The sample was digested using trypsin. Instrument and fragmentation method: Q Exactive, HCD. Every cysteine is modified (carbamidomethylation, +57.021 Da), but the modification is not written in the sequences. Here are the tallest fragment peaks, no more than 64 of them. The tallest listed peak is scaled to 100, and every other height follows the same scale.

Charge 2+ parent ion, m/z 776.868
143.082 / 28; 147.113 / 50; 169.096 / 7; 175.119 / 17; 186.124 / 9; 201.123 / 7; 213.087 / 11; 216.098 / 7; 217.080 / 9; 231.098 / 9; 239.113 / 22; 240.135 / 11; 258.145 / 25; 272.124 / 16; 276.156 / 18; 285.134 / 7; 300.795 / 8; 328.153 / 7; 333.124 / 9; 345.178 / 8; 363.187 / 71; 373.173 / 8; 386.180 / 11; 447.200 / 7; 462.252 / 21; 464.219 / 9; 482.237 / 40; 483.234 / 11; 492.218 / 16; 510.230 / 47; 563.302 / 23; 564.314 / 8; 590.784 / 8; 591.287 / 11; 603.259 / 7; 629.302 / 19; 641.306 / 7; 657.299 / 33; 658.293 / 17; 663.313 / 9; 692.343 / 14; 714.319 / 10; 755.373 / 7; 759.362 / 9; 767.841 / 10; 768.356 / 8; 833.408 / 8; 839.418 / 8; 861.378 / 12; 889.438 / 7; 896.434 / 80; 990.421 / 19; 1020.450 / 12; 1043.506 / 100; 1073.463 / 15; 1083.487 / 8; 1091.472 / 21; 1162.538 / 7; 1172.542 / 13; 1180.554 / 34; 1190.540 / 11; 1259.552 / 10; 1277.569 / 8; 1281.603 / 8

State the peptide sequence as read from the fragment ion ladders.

The precursor is at m/z 776.868, its charge is 2+, and its neutral mass is 1551.721 Da.

With water plus a proton (19.018) as the starting point, the y ladder from the C-terminus reads:
y1 147.113: +128.095 = K
y2 276.156: +129.043 = E
y3 363.187: +87.031 = S
y4 462.252: +99.065 = V
y5 563.302: +101.050 = T
y6 692.343: +129.041 = E
y7 839.418: +147.075 = F
y8 896.434: +57.016 = G
y9 1043.506: +147.072 = F
y10 1180.554: +137.048 = H
y11 1281.603: +101.049 = T
From the final y ion to the full peptide (MH+): 271.13 = a gap that fits D + R (order open)

b ladder (N-terminus first), start = proton (1.007):
b2 143.082: +142.075 = tentatively A + A
b3 272.124: +129.042 = E
b4 373.173: +101.049 = T
b5 510.230: +137.057 = H
b6 657.299: +147.069 = F
b7 714.319: +57.020 = G
b8 861.378: +147.059 = F
b9 990.421: +129.043 = E
b10 1091.472: +101.051 = T
b11 1190.540: +99.068 = V
b12 1277.569: +87.029 = S
MH+ less water exceeds the last b ion by 257.15, corresponding to a gap that fits E + K, or R + T (order open)

Result: [gap 142.075]ETHFGFETVSEK, incomplete where a mass is shown.

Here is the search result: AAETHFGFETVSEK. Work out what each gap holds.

AA accounts for the 142.075 gap (calc. 142.074).
Calculated mass 1551.721 Da; observed 1551.721 Da.

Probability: 99%
Ion assignments:
147.113	y1
276.156	y2
363.187	y3
462.252	y4
563.302	y5
692.343	y6
839.418	y7
896.434	y8
1043.506	y9
1180.554	y10
590.784	y10²⁺
1281.603	y11
641.306	y11²⁺
143.082	b2
272.124	b3
373.173	b4
510.230	b5
657.299	b6
714.319	b7
861.378	b8
990.421	b9
1091.472	b10
1190.540	b11
1277.569	b12
258.145	y2-H2O
345.178	y3-H2O
1162.538	y10-H2O
492.218	b5-H2O
1073.463	b10-H2O
1172.542	b11-H2O
1259.552	b12-H2O
482.237	a5
629.302	a6
768.356	parent-NH3²⁺
201.123	internal-TV
213.087	internal-ET-H2O
217.080	internal-SE
231.098	internal-ET
239.113	internal-TH
285.134	internal-HF
386.180	internal-THF
591.287	y10²⁺+i